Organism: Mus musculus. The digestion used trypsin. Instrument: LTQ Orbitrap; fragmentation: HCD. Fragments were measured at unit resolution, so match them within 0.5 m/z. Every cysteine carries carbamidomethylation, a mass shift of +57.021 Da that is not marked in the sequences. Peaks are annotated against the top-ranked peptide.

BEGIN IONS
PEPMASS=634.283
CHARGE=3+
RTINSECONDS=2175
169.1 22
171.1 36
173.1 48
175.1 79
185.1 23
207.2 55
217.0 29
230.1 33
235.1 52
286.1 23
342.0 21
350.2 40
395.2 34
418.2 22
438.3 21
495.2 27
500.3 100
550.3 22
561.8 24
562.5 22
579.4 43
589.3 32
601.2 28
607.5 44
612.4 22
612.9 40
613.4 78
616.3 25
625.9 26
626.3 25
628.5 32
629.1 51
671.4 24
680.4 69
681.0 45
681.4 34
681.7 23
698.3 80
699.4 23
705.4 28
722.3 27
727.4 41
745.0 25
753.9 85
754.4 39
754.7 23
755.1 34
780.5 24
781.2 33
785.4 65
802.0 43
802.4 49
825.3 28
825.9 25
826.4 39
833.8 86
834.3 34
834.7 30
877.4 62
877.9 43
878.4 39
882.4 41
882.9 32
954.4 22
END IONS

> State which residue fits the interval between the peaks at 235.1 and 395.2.
The gap comes to 160.1. The residue that fits is cysteine (C) with carbamidomethylation, residue mass 160.0.

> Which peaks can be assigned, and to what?
175.1: y1
207.2: a2
217.0: b2-H2O
235.1: b2
395.2: b3
500.3: y4
601.2: y5 or a5
628.5: parent-H2O+++
671.4: y12-H2O++
680.4: y12++
698.3: y6
699.4: y6 isotope
745.0: y13-H2O++
753.9: y13++
785.4: y7
833.8: y14++
877.4: y15++
882.4: b7

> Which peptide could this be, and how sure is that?
M(+15.99)SCFSRPSM(+15.99)SPTPLDR (confidence 0.99)

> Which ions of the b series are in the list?
b2, b3 and b7.

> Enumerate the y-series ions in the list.
y1, y4, y6, y7, y12, y13, y14 and y15.